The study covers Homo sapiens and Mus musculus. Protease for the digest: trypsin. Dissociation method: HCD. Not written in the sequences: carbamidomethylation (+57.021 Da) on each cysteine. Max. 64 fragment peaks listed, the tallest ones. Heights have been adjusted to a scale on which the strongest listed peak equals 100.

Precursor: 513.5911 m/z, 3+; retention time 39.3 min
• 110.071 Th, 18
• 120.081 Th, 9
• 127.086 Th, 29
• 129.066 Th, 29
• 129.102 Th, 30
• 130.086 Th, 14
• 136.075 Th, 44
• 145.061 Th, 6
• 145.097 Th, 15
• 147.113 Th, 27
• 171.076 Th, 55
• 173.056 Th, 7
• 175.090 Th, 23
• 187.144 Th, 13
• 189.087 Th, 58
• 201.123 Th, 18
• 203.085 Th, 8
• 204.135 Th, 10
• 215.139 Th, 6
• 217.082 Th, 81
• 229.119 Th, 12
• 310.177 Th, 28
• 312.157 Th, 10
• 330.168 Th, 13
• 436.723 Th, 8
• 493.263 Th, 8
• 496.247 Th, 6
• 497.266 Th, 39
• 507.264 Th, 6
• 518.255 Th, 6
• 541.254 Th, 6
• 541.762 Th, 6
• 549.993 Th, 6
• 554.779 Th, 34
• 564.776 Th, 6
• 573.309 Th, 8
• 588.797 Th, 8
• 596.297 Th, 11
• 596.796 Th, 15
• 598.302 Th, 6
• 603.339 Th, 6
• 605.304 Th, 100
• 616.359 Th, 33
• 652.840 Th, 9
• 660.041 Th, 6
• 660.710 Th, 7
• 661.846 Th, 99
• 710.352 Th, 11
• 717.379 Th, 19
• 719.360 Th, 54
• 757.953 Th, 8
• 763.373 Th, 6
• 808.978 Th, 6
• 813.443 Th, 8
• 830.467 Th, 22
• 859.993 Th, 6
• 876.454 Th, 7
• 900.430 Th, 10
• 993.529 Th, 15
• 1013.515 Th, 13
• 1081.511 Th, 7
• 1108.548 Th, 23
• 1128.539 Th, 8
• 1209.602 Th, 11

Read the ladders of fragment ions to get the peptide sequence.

The precursor appears at m/z 513.5911 with charge 3+; its neutral mass is 1537.751 Da.

Stepping through the y ions from the C-terminus, beginning from water plus a proton (19.018):
y1 147.113: +128.095 = K
y2 310.177: +163.064 = Y
y4 603.339: +293.162 = a gap (could be H + R, in either order)
y5 717.379: +114.040 = N
y6 830.467: +113.088 = L/I
y7 993.529: +163.062 = Y
y8 1108.548: +115.019 = D
y9 1209.602: +101.054 = T
What remains between the final y ion and the whole peptide (MH+)? 329.16 = an unassigned stretch

b fragments, read from the N-terminus, starting with one proton (1.007):
b2 217.082: +216.075 = a gap (could be D + T, or E + S, in either order)
b3 330.168: +113.086 = L/I

The steps fix <216.075>LTDYLN<293.162>YK, where a mass stands for residues that they leave open. Leu and Ile weigh the same, so both are written L.

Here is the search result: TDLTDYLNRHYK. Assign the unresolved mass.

Gap 216.075 -> TD (216.075)
Gap 293.162 -> RH (293.160)
Total: 1537.753 Da calculated, 1537.751 Da from the precursor.

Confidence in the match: very high, 99%
Fragment matches:
- y9++, 605.304
- y10++, 661.846
- b2, 217.082
- a2, 189.087
- y11++, 719.360
- immonium Y, 136.075
- y7++, 497.266
- y8++, 554.779
- y1-H2O, 129.102
- y2, 310.177
- y1, 147.113
- y8, 1108.548
- y6, 830.467
- y5, 717.379
- immonium H, 110.071
- internal-DL-CO, 201.123
- y7, 993.529
- y9-NH3++, 596.796
- y1-NH3, 130.086
- b3, 330.168
- internal-LT-CO, 187.144
- internal-DL, 229.119
- y11-H2O++, 710.352
- y9, 1209.602
- y9-H2O++, 596.297
- b3-H2O, 312.157
- y10-H2O++, 652.840
- y6-NH3, 813.443
- y4, 603.339
- internal-LT, 215.139